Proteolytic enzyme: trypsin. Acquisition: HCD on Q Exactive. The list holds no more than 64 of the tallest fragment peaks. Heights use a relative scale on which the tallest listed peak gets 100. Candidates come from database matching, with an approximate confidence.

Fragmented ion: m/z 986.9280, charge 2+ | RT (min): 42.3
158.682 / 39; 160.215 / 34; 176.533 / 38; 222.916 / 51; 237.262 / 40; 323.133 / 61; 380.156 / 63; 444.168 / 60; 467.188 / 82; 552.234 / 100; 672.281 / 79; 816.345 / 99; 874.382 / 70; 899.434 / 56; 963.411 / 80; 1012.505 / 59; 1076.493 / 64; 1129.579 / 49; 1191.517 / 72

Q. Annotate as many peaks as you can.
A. 552.234 y4+; 816.345 y6+; 963.411 y7+; 1076.493 y8+; 1191.517 y9+; 874.382 y15++; 323.133 b3+; 380.156 b4+; 467.188 b5+; 444.168 int. PGSSD

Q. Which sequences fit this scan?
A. (-17.03)-QNPGSSDLDIFTYEEM(+15.99)K
Certainty: near certain

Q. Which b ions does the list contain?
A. b3, b4 and b5.

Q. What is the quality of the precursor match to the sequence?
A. The m/z should be 986.9277 in theory, so the error is +0.3 ppm.